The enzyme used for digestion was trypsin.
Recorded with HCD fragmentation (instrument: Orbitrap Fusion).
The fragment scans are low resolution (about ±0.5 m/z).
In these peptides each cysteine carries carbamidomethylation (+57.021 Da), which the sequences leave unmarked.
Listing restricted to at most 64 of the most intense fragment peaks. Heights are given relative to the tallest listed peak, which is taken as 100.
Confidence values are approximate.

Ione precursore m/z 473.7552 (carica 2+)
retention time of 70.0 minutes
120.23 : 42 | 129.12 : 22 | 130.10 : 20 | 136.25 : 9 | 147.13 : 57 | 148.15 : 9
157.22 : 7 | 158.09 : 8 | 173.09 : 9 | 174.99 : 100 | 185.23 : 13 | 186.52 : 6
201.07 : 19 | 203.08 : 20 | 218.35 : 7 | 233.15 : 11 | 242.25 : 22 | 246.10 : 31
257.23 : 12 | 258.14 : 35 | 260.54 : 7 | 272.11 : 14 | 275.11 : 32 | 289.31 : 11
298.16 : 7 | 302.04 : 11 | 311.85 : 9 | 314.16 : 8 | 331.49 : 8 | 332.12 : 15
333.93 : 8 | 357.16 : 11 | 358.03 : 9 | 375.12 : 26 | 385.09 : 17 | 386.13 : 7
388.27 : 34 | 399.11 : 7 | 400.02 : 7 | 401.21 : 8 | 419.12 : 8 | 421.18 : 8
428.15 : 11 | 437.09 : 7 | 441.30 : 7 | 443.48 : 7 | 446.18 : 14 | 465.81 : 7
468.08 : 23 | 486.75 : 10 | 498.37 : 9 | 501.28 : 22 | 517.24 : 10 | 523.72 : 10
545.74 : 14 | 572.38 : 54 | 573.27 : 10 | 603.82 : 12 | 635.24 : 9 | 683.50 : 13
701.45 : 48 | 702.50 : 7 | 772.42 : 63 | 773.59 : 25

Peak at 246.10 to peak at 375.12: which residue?
The distance between the peaks is 129.02, which fits the residue mass of glutamate (E), 129.04.

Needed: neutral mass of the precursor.
945.496 Da, the result of (m/z minus 1.00728) times 2.

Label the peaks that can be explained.
y(1)-18 at 129.12; y(1) at 147.13; b(1) at 174.99; b(2) at 246.10; y(2)-18 at 257.23; y(2)-17 at 258.14; y(2) at 275.11; b(3)-18 at 357.16; b(3) at 375.12; y(3) at 388.27; b(4)-18 at 428.15; b(4) at 446.18; y(4) at 501.28; y(5) at 572.38; y(5) M+1 at 573.27; y(6) at 701.45; y(6) M+1 at 702.50; y(7) at 772.42; y(7) M+1 at 773.59

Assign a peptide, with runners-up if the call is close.
* [Carbamyl]-MAEALIQK: 0.85

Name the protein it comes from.
CoA ester lyase (mclA, P71503), residues 310 to 317.

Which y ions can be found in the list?
y1, y2, y3, y4, y5, y6 and y7.

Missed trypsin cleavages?
Count: 0.

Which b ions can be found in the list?
b1, b2, b3 and b4.